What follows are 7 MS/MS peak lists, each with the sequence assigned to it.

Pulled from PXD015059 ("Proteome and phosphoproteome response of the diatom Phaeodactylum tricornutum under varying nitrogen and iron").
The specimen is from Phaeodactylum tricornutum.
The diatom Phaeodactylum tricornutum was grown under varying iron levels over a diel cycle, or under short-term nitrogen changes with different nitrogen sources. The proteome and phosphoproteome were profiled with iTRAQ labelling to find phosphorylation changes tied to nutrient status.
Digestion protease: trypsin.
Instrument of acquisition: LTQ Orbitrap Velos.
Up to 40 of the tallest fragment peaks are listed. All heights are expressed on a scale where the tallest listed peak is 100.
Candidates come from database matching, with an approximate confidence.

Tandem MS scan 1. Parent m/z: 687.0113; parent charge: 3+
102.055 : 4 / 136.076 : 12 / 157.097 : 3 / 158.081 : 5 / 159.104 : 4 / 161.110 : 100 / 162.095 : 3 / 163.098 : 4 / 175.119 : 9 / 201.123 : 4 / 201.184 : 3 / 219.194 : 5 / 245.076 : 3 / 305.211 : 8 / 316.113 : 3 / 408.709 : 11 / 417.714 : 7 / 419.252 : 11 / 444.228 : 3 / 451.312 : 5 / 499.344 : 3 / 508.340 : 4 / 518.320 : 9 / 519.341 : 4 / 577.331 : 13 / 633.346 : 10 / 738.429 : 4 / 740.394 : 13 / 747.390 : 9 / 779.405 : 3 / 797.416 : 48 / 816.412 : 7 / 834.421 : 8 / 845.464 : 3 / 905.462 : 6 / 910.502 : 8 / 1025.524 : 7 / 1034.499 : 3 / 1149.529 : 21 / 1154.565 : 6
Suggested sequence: [+304.2054]-NVDNSAEDIGYSTTLR
Estimated probability: 99%
Cleavages seen: 12 of 15
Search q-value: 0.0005
Observed mass: 2058.012 Da
Order not shown by the fragments: S12-L15
Fragment matches:
102.055 : 4 "E immonium" / 136.076 : 12 "Y immonium" / 157.097 : 3 "?" / 158.081 : 5 "?" / 159.104 : 4 "?" / 161.110 : 100 "?" / 162.095 : 3 "?" / 163.098 : 4 "?" / 175.119 : 9 "y1" / 201.123 : 4 "?" / 201.184 : 3 "?" / 219.194 : 5 "?" / 245.076 : 3 "internal ED" / 305.211 : 8 "whole tag" / 316.113 : 3 "internal AED" / 408.709 : 11 "?" / 417.714 : 7 "?" / 419.252 : 11 "b1" / 444.228 : 3 "?" / 451.312 : 5 "?" / 499.344 : 3 "?" / 508.340 : 4 "?" / 518.320 : 9 "b2" / 519.341 : 4 "?" / 577.331 : 13 "y5" / 633.346 : 10 "b3" / 738.429 : 4 "?" / 740.394 : 13 "y6" / 747.390 : 9 "b4" / 779.405 : 3 "y7-H2O" / 797.416 : 48 "y7" / 816.412 : 7 "b5-H2O" / 834.421 : 8 "b5" / 845.464 : 3 "?" / 905.462 : 6 "b6" / 910.502 : 8 "y8" / 1025.524 : 7 "y9" / 1034.499 : 3 "b7" / 1149.529 : 21 "b8" / 1154.565 : 6 "y10"

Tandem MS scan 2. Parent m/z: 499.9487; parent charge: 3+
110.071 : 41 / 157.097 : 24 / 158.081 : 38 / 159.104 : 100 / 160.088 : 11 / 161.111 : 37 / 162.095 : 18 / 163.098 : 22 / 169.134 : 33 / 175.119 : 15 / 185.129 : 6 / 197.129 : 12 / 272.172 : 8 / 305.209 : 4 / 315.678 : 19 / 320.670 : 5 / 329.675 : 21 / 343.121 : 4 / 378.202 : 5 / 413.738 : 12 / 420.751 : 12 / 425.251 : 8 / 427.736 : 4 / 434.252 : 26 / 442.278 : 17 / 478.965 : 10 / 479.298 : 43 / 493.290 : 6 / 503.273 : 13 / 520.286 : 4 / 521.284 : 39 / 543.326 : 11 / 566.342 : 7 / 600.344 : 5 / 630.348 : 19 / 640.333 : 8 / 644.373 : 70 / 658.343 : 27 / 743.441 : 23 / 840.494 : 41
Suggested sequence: [+304.2054]-ESHPVTTPAVR
Estimated probability: 99%
Cleavages seen: 8 of 10
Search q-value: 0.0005
Observed mass: 1496.824 Da
Order not shown by the fragments: P8-V10
Fragment matches:
110.071 : 41 "H immonium" / 157.097 : 24 "?" / 158.081 : 38 "?" / 159.104 : 100 "?" / 160.088 : 11 "?" / 161.111 : 37 "?" / 162.095 : 18 "?" / 163.098 : 22 "?" / 169.134 : 33 "internal PV-CO" / 175.119 : 15 "y1" / 185.129 : 6 "?" / 197.129 : 12 "internal PV" / 272.172 : 8 "?" / 305.209 : 4 "?" / 315.678 : 19 "?" / 320.670 : 5 "b3-H2O++" / 329.675 : 21 "b3++" / 343.121 : 4 "?" / 378.202 : 5 "b4++" / 413.738 : 12 "?" / 420.751 : 12 "y8++" / 425.251 : 8 "y4-NH3" / 427.736 : 4 "b5++" / 434.252 : 26 "b1" / 442.278 : 17 "y4" / 478.965 : 10 "?" / 479.298 : 43 "?" / 493.290 : 6 "a2" / 503.273 : 13 "b2-H2O" / 520.286 : 4 "?" / 521.284 : 39 "b2" / 543.326 : 11 "y5" / 566.342 : 7 "?" / 600.344 : 5 "?" / 630.348 : 19 "a3" / 640.333 : 8 "b3-H2O" / 644.373 : 70 "y6" / 658.343 : 27 "b3" / 743.441 : 23 "y7" / 840.494 : 41 "y8"

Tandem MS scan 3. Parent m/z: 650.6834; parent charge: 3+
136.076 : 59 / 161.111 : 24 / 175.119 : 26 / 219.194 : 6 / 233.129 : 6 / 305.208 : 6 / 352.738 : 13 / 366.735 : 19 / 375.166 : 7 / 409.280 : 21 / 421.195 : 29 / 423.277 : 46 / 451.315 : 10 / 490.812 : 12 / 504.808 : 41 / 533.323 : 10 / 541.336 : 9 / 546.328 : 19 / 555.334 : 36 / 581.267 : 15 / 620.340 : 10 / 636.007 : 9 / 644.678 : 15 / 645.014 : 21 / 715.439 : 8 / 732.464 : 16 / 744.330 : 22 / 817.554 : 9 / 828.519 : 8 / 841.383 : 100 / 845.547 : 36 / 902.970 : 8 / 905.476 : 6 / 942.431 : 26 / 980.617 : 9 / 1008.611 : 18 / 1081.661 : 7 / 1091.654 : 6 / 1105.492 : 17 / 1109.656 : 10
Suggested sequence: [+304.2054]-RISALYTPYNYER
Estimated probability: 99%
Cleavages seen: 7 of 12
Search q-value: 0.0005
Observed mass: 1949.028 Da
Order not shown by the fragments: R1-A4, N10-E12
Fragment matches:
136.076 : 59 "Y immonium" / 161.111 : 24 "?" / 175.119 : 26 "y1" / 219.194 : 6 "?" / 233.129 : 6 "?" / 305.208 : 6 "?" / 352.738 : 13 "?" / 366.735 : 19 "b4++" / 375.166 : 7 "internal PYN" / 409.280 : 21 "?" / 421.195 : 29 "y6++" / 423.277 : 46 "b5++" / 451.315 : 10 "?" / 490.812 : 12 "?" / 504.808 : 41 "b6++" / 533.323 : 10 "?" / 541.336 : 9 "?" / 546.328 : 19 "b7-H2O++" / 555.334 : 36 "b7++" / 581.267 : 15 "y4" / 620.340 : 10 "?" / 636.007 : 9 "?" / 644.678 : 15 "precursor-H2O+++" / 645.014 : 21 "precursor-NH3+++" / 715.439 : 8 "b4-NH3" / 732.464 : 16 "b4" / 744.330 : 22 "y5" / 817.554 : 9 "a5" / 828.519 : 8 "b5-NH3" / 841.383 : 100 "y6" / 845.547 : 36 "b5" / 902.970 : 8 "?" / 905.476 : 6 "?" / 942.431 : 26 "y7" / 980.617 : 9 "a6" / 1008.611 : 18 "b6" / 1081.661 : 7 "a7" / 1091.654 : 6 "b7-H2O" / 1105.492 : 17 "y8" / 1109.656 : 10 "b7"

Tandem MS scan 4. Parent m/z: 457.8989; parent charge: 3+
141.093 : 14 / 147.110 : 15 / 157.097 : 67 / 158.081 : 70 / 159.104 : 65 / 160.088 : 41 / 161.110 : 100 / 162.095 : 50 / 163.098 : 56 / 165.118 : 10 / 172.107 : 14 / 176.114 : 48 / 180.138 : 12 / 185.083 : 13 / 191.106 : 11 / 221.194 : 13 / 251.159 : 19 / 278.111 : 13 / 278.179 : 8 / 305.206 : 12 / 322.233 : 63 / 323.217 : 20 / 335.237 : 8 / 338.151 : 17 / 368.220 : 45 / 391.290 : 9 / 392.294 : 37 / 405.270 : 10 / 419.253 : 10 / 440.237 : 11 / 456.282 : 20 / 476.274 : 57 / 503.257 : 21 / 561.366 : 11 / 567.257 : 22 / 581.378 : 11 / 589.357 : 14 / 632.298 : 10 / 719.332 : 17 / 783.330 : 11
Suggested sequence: [+304.2054]-GGGLSEGM[+15.9949]STR
Estimated probability: 90%
Cleavages seen: 4 of 10
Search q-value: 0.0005
Observed mass: 1370.675 Da
Order not shown by the fragments: G1-G2, S5-E6, G7-R11
Fragment matches:
141.093 : 14 "?" / 147.110 : 15 "?" / 157.097 : 67 "?" / 158.081 : 70 "?" / 159.104 : 65 "?" / 160.088 : 41 "?" / 161.110 : 100 "?" / 162.095 : 50 "?" / 163.098 : 56 "?" / 165.118 : 10 "?" / 172.107 : 14 "?" / 176.114 : 48 "?" / 180.138 : 12 "?" / 185.083 : 13 "?" / 191.106 : 11 "?" / 221.194 : 13 "?" / 251.159 : 19 "?" / 278.111 : 13 "?" / 278.179 : 8 "?" / 305.206 : 12 "?" / 322.233 : 63 "?" / 323.217 : 20 "?" / 335.237 : 8 "?" / 338.151 : 17 "?" / 368.220 : 45 "?" / 391.290 : 9 "?" / 392.294 : 37 "?" / 405.270 : 10 "?" / 419.253 : 10 "b2" / 440.237 : 11 "?" / 456.282 : 20 "?" / 476.274 : 57 "b3" / 503.257 : 21 "y5-CH4SO" / 561.366 : 11 "a4" / 567.257 : 22 "y5" / 581.378 : 11 "?" / 589.357 : 14 "b4" / 632.298 : 10 "y6-CH4SO" / 719.332 : 17 "y7-CH4SO" / 783.330 : 11 "y7"

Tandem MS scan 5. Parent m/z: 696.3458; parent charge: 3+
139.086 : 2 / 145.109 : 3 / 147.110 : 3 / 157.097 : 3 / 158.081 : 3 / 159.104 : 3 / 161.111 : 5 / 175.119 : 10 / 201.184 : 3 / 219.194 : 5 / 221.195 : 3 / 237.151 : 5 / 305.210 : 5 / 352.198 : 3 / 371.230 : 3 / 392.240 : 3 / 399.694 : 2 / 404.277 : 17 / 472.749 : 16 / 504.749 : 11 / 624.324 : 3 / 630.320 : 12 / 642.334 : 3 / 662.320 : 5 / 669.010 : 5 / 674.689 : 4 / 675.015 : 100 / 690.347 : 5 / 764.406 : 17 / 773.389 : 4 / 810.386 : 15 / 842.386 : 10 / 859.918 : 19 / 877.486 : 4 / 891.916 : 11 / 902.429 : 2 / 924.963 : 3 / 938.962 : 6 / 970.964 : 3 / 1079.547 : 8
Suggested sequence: [+304.2054]-VSASDISDAM[+15.9949]STEAARR
Estimated probability: 90%
Cleavages seen: 7 of 16
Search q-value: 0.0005
Observed mass: 2086.016 Da
Order not shown by the fragments: S2-D5, S7-D8, A9-S11, T12-E13, A14-R16
Fragment matches:
139.086 : 2 "?" / 145.109 : 3 "?" / 147.110 : 3 "?" / 157.097 : 3 "?" / 158.081 : 3 "?" / 159.104 : 3 "?" / 161.111 : 5 "?" / 175.119 : 10 "y1" / 201.184 : 3 "?" / 219.194 : 5 "?" / 221.195 : 3 "?" / 237.151 : 5 "y4++" / 305.210 : 5 "whole tag" / 352.198 : 3 "y6++" / 371.230 : 3 "?" / 392.240 : 3 "?" / 399.694 : 2 "?" / 404.277 : 17 "b1" / 472.749 : 16 "y9-CH4SO++" / 504.749 : 11 "y9++" / 624.324 : 3 "?" / 630.320 : 12 "y12-CH4SO++" / 642.334 : 3 "?" / 662.320 : 5 "y12++" / 669.010 : 5 "?" / 674.689 : 4 "?" / 675.015 : 100 "precursor-CH4SO+++" / 690.347 : 5 "precursor-H2O+++" / 764.406 : 17 "b5" / 773.389 : 4 "y7-NH3" / 810.386 : 15 "y16-CH4SO++" / 842.386 : 10 "y16++" / 859.918 : 19 "?" / 877.486 : 4 "b6" / 891.916 : 11 "?" / 902.429 : 2 "?" / 924.963 : 3 "?" / 938.962 : 6 "?" / 970.964 : 3 "?" / 1079.547 : 8 "b8"

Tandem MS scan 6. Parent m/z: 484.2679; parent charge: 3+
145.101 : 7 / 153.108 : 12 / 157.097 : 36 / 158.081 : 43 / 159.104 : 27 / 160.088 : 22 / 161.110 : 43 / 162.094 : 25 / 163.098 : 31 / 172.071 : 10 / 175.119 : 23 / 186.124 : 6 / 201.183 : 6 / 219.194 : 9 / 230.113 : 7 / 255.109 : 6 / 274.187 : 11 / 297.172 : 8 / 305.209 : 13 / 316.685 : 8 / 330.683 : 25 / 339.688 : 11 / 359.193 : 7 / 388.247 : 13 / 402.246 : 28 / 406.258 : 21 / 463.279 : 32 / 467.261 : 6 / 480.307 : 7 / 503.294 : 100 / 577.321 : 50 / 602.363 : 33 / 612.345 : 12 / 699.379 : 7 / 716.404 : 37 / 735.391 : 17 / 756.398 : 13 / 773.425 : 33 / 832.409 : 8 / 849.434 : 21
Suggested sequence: [+304.2054]-TGNTGNVTQVR
Estimated probability: 99%
Cleavages seen: 10 of 10
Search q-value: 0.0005
Observed mass: 1449.782 Da
Order not shown by the fragments: none
Fragment matches:
145.101 : 7 "?" / 153.108 : 12 "?" / 157.097 : 36 "?" / 158.081 : 43 "?" / 159.104 : 27 "?" / 160.088 : 22 "?" / 161.110 : 43 "?" / 162.094 : 25 "?" / 163.098 : 31 "?" / 172.071 : 10 "internal GN" / 175.119 : 23 "y1" / 186.124 : 6 "?" / 201.183 : 6 "?" / 219.194 : 9 "?" / 230.113 : 7 "internal TQ" / 255.109 : 6 "?" / 274.187 : 11 "y2" / 297.172 : 8 "?" / 305.209 : 13 "?" / 316.685 : 8 "?" / 330.683 : 25 "?" / 339.688 : 11 "?" / 359.193 : 7 "?" / 388.247 : 13 "?" / 402.246 : 28 "y3" / 406.258 : 21 "b1" / 463.279 : 32 "b2" / 467.261 : 6 "?" / 480.307 : 7 "?" / 503.294 : 100 "y4" / 577.321 : 50 "b3" / 602.363 : 33 "y5" / 612.345 : 12 "?" / 699.379 : 7 "y6-NH3" / 716.404 : 37 "y6" / 735.391 : 17 "b5" / 756.398 : 13 "y7-NH3" / 773.425 : 33 "y7" / 832.409 : 8 "b6-NH3" / 849.434 : 21 "b6"

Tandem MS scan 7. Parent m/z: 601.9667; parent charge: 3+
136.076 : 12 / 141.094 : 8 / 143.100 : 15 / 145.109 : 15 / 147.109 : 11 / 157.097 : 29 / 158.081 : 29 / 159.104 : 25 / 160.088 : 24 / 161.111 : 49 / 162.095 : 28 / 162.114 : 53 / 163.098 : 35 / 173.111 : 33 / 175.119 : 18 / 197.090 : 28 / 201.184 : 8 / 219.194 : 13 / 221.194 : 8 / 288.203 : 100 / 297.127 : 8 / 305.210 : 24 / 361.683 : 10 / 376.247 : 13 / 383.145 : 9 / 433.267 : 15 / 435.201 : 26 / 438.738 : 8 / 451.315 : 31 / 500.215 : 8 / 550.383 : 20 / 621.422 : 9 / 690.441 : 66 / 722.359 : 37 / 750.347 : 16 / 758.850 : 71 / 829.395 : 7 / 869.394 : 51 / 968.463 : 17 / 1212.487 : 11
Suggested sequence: [+304.2054]-QYYGGNREEDIR
Estimated probability: 90%
Cleavages seen: 3 of 11
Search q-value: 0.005
Observed mass: 1802.878 Da
Order not shown by the fragments: Y2-D10
Fragment matches:
136.076 : 12 "Y immonium" / 141.094 : 8 "?" / 143.100 : 15 "?" / 145.109 : 15 "?" / 147.109 : 11 "?" / 157.097 : 29 "?" / 158.081 : 29 "?" / 159.104 : 25 "?" / 160.088 : 24 "?" / 161.111 : 49 "?" / 162.095 : 28 "?" / 162.114 : 53 "?" / 163.098 : 35 "?" / 173.111 : 33 "?" / 175.119 : 18 "y1" / 197.090 : 28 "?" / 201.184 : 8 "?" / 219.194 : 13 "?" / 221.194 : 8 "?" / 288.203 : 100 "y2" / 297.127 : 8 "?" / 305.210 : 24 "whole tag" / 361.683 : 10 "?" / 376.247 : 13 "?" / 383.145 : 9 "?" / 433.267 : 15 "b1" / 435.201 : 26 "?" / 438.738 : 8 "?" / 451.315 : 31 "?" / 500.215 : 8 "?" / 550.383 : 20 "?" / 621.422 : 9 "?" / 690.441 : 66 "?" / 722.359 : 37 "?" / 750.347 : 16 "b10-NH3++" / 758.850 : 71 "b10++" / 829.395 : 7 "?" / 869.394 : 51 "?" / 968.463 : 17 "?" / 1212.487 : 11 "?"